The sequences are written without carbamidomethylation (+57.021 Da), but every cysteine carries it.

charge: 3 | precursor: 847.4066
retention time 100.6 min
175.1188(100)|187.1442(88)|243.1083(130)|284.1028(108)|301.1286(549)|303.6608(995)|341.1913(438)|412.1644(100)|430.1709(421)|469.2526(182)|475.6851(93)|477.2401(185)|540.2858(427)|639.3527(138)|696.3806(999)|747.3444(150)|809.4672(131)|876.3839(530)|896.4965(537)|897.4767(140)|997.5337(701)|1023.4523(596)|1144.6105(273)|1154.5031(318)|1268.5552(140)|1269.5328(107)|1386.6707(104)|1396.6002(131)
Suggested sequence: YHEFLGEFMNQFTSLGVAGAHGK
Certainty: 0.99
Lower-ranked matches: -
Formula: C116H166N30O33S; Theoretical neutral mass: 2539.1954 Da; Mass error: +1.0 ppm; Taxon: Streptococcus mutans
Fragment matches: 341.1913 y3, 469.2526 y5, 540.2858 y6, 639.3527 y7, 696.3806 y8, 809.4672 y9, 896.4965 y10, 997.5337 y11, 1144.6105 y12, 301.1286 b2, 430.1709 b3, 747.3444 b6, 876.3839 b7, 1023.4523 b8, 1154.5031 b9, 1268.5552 b10, 1396.6002 b11, 412.1644 b3-H2O, 243.1083 internal NQ

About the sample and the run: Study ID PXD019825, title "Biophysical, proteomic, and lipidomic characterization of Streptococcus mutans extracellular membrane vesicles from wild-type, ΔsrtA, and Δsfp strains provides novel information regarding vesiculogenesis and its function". Biological source: Streptococcus mutans serotype C. Experimental condition: material: cytoplasmic membrane; medium: Terleckyj defined medium; genotype: wild type. Proteolysis: trypsin. Tandem mass spectra were obtained on Q Exactive HF.